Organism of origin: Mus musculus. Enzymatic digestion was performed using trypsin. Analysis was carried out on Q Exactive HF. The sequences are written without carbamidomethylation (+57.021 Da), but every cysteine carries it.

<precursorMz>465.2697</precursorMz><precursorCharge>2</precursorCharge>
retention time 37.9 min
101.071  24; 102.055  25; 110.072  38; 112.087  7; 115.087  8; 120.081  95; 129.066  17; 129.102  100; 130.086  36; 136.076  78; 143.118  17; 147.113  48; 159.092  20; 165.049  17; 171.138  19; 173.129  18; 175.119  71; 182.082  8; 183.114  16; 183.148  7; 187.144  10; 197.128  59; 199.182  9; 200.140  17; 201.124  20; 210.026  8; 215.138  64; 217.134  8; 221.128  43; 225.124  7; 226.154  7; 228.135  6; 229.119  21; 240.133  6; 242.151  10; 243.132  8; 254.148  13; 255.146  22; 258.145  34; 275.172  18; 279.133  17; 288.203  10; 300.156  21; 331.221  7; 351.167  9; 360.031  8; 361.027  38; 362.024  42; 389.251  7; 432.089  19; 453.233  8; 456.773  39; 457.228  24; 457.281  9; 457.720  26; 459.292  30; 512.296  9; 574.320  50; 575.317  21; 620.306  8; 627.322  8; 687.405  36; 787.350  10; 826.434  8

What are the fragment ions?
immonium Q (101.071), a1 (102.055), y1-H2O (129.102), y1-NH3 (130.086), y1 (147.113), a2 (215.138), b2-H2O (225.124), b2 (243.132), y2-NH3 (258.145), y2 (275.172), int(LDA) (300.156), b4-H2O (453.233), y4 (459.292), y5 (574.320), y6 (687.405)

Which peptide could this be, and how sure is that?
{"EILDALQK": "almost certain"}

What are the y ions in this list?
y1, y2, y4, y5 and y6.

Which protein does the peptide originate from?
Nesprin-1 (Syne1, Q6ZWR6), residues 3002 to 3009.

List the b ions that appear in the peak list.
b2.

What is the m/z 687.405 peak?
m/z 687.405 corresponds to y6, i.e. the last 6 residues (LDALQK), charge 1+.